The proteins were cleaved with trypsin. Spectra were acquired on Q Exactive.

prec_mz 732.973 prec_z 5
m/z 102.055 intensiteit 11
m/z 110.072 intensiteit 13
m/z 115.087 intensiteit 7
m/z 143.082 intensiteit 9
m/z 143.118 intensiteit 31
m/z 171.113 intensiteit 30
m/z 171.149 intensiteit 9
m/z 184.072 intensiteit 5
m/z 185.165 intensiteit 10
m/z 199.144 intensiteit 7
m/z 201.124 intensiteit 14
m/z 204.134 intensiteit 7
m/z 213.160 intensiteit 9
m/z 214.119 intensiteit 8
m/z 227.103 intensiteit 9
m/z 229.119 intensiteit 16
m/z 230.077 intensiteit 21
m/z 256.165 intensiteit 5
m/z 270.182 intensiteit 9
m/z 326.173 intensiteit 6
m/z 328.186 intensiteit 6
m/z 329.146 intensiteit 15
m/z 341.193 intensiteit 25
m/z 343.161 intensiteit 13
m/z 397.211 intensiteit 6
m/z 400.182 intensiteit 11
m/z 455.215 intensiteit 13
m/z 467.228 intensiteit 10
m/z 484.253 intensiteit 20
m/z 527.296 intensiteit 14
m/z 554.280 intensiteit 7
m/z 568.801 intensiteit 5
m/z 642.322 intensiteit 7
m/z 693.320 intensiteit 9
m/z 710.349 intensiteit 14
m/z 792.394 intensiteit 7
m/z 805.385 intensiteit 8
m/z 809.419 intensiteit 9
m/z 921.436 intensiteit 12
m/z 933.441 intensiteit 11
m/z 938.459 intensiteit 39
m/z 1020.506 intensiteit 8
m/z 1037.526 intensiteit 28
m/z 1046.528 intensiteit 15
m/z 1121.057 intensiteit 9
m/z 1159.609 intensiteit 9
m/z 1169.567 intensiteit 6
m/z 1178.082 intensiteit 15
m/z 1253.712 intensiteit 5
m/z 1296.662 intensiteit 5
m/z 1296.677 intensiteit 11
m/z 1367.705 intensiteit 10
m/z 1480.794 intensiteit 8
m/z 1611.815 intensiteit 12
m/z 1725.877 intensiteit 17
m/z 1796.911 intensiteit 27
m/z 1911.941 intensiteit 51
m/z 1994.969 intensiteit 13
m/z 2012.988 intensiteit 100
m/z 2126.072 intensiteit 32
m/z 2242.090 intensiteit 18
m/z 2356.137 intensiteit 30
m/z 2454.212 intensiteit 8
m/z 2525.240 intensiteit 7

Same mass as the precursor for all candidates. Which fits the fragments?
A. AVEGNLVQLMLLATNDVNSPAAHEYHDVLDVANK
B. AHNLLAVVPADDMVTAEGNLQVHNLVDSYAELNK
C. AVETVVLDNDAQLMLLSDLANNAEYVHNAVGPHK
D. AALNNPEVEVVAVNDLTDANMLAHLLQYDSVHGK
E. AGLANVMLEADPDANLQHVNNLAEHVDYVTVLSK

D
Per candidate, the matched b and y ions number 1 for A, 0 for B, 2 for C, 28 for D and 0 for E.

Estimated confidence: 99%
Matched peaks:
- 2012.988: y18
- 1911.941: y17
- 938.459: b9
- 2126.072: y19
- 143.118: int VA-CO
- 171.113: int VA
- 1037.526: b10
- 1796.911: y16
- 341.193: y3
- 230.077: int ND
- 484.253: b5
- 1725.877: y15
- 229.119: int EV
- 1046.528: y9
- 329.146: int VND
- 1178.082: y21 2+
- 201.124: int EV-CO
- 527.296: y5
- 710.349: b7
- 110.072: immonium H
- 455.215: int PEVE
- 343.161: int NDL
- 1994.969: y18-H2O
- 921.436: b9-NH3
- 400.182: int AVND
- 1296.677: y11
- 102.055: immonium E
- 933.441: y8
- 467.228: y8 2+
- 1367.705: y12
- 809.419: b8
- 1121.057: y20 2+
- 1159.609: y10
- 270.182: int VVA
- 143.082: b2
- 171.149: int VV-CO
- 693.320: b7-NH3
- 227.103: int PE
- 2454.212: y22
- 214.119: int VN
- 1480.794: y13
- 805.385: y7
- 1020.506: b10-NH3
- 2525.240: y23
- 199.144: int VV
- 115.087: a2
- 204.134: y2
- 642.322: y6
- 554.280: int PEVEV
- 792.394: b8-NH3
- 1169.567: y21-NH3 2+
- 328.186: int VEV
- 326.173: int PEV
- 256.165: b3